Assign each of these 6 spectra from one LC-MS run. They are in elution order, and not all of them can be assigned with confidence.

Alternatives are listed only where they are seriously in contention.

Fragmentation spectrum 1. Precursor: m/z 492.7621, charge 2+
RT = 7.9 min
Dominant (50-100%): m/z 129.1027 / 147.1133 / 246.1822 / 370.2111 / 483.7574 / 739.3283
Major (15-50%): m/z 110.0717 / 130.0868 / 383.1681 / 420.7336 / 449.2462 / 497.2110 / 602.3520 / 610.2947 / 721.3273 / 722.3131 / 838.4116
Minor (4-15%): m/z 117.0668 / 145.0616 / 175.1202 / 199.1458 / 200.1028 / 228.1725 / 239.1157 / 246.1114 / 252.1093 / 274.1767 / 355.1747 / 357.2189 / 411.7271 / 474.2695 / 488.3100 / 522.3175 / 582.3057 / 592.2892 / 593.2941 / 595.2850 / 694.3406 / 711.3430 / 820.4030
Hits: {"SGTHNLEVK": "almost certain"}
Elemental formula: C41H69N13O15; Bonds covered: 8 of 8
Annotated peaks: 147.11: y1+ | 246.18: y2+ | 488.31: y4+ | 602.35: y5+ | 370.21: y6++ | 420.73: y7++ | 449.25: y8++ | 145.06: b2+ | 246.11: b3+ | 383.17: b4+ | 497.21: b5+ | 610.29: b6+ | 739.33: b7+ | 838.41: b8+ | 129.10: y1-H2O+ | 130.09: y1-NH3+ | 228.17: y2-H2O+ | 357.22: y3-H2O+ | 411.73: y7-H2O++ | 592.29: b6-H2O+ | 721.33: b7-H2O+ | 722.31: b7-NH3+ | 820.40: b8-H2O+ | 117.07: a2+ | 355.17: a4+ | 582.31: a6+ | 711.34: a7+ | 483.76: precursor-H2O++ | 239.12: int(TH) | 252.11: int(HN) | 110.07: H immonium

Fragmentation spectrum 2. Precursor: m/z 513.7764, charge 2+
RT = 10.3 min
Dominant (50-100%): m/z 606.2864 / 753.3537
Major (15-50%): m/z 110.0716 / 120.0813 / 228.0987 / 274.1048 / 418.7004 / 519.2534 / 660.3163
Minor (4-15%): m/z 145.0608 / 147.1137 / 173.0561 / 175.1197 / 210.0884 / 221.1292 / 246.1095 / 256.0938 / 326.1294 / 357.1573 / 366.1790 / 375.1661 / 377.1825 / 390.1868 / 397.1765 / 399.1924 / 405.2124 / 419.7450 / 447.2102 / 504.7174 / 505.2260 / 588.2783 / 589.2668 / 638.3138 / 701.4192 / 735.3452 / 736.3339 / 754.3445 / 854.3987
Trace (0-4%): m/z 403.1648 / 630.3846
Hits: {"MGHAGAIIEK": "highly likely"}
Elemental formula: C44H75N13O13S; Bonds covered: 5 of 9
Annotated peaks: 147.11: y1+ | 630.38: y6+ | 701.42: y7+ | 419.75: y8++ | 326.13: b3+ | 638.31: b7+ | 110.07: H immonium
Looks chimeric with: DGTFSNTER (2+), giving 173.06: b2+ | 175.12: y1+ | 274.10: b3+ | 405.21: y3+ | 519.25: y4+ | 606.29: y5+ | 753.35: y6+ | 854.40: y7+

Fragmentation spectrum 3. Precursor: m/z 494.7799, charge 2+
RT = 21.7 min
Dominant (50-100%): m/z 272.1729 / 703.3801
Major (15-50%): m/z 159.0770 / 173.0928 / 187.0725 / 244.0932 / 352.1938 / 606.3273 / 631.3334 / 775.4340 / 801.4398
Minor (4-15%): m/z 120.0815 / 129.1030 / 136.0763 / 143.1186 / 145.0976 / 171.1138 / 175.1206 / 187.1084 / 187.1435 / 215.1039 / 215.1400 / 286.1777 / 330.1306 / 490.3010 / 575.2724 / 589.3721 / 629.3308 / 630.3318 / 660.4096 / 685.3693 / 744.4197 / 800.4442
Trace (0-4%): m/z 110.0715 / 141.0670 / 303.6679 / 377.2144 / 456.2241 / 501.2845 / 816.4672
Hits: {"TAIPPFNTK": "highly likely"}
Elemental formula: C46H73N11O13; Bonds covered: 3 of 8
Annotated peaks: 606.33: y5+ | 303.67: y5++ | 703.38: y6+ | 352.19: y6++ | 816.47: y7+ | 173.09: b2+ | 286.18: b3+ | 129.10: y1-H2O+ | 685.37: y6-H2O+ | 145.10: a2+ | 456.22: int(PPFN) | 120.08: F immonium

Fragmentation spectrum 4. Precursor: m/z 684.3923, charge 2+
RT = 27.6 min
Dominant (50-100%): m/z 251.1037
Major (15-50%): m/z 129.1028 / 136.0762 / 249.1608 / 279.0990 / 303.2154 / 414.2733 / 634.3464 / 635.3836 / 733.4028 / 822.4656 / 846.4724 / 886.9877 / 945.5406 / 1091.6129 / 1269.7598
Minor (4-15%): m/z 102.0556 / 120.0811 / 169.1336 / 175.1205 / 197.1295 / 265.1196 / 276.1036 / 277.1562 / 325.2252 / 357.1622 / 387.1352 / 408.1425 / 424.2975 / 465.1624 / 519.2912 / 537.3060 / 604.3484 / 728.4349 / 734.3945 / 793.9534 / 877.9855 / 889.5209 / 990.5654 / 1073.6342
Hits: {"IYTTGVVGYPGLK": "about even", "IYTTGVVGYPGIK": "about even"}
Annotated peaks (top candidate): 414.27: y4+ | 889.52: y9+ | 990.57: y10+ | 1091.61: y11+ | 277.16: b2+ | 129.10: y1-H2O+ | 537.31: y11-H2O++ | 249.16: a2+ | 136.08: Y immonium

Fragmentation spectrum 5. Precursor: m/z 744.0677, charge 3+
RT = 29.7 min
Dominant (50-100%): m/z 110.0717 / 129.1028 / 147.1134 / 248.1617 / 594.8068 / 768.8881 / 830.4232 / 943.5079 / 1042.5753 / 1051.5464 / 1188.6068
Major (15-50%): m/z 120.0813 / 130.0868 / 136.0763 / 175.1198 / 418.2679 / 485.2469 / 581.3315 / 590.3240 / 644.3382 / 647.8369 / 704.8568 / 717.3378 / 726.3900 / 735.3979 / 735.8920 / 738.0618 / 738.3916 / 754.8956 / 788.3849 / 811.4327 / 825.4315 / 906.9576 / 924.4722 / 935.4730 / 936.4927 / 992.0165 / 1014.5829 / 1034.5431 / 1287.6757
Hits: {"RNVDMTLLVHDNQIYGLTK": "almost certain"}
Elemental formula: C97H160N28O30S; Bonds covered: 14 of 18
Annotated peaks: 147.11: y1+ | 248.16: y2+ | 418.27: y4+ | 581.33: y5+ | 1051.55: y9+ | 1188.61: y10+ | 594.81: y10++ | 1287.68: y11+ | 644.34: y11++ | 485.25: b4+ | 717.34: b6+ | 830.42: b7+ | 943.51: b8+ | 1042.58: b9+ | 590.32: b10++ | 647.84: b11++ | 704.86: b12++ | 768.89: b13++ | 825.43: b14++ | 906.96: b15++ | 935.47: b16++ | 992.02: b17++ | 129.10: y1-H2O+ | 130.09: y1-NH3+ | 1014.58: a9+ | 738.06: precursor-H2O+++ | 738.39: precursor-NH3+++ | 110.07: H immonium | 136.08: Y immonium

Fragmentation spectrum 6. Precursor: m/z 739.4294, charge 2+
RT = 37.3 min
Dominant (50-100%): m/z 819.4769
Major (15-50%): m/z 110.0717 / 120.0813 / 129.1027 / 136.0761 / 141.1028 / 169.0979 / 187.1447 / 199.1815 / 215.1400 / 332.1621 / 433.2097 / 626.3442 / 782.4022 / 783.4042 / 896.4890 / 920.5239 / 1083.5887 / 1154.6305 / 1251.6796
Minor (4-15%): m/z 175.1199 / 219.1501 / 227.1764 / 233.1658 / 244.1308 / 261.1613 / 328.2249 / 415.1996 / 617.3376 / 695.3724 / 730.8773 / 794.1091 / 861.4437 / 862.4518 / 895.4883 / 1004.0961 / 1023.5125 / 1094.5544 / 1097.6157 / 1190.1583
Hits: {"LLPAYTPYLASLR": "almost certain"}
Elemental formula: C71H112N16O18; Bonds covered: 6 of 12
Annotated peaks: 175.12: y1+ | 819.48: y7+ | 920.52: y8+ | 1083.59: y9+ | 1154.63: y10+ | 1251.68: y11+ | 626.34: y11++ | 227.18: b2+ | 617.34: y11-H2O++ | 199.18: a2+ | 141.10: int(PA-CO) | 169.10: int(PA) | 332.16: int(PAY) | 433.21: int(PAYT) | 136.08: Y immonium

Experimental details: Species listed for the study: Nitratidesulfovibrio vulgaris str. Hildenborough and Methanococcus maripaludis S2. Experimental condition: material: whole cells; medium: CCMA medium, anaerobic, 37 °C; time: stationary phase. Digestion protease: trypsin. Mass spectrometer Orbitrap Exploris 480, fragmentation HCD.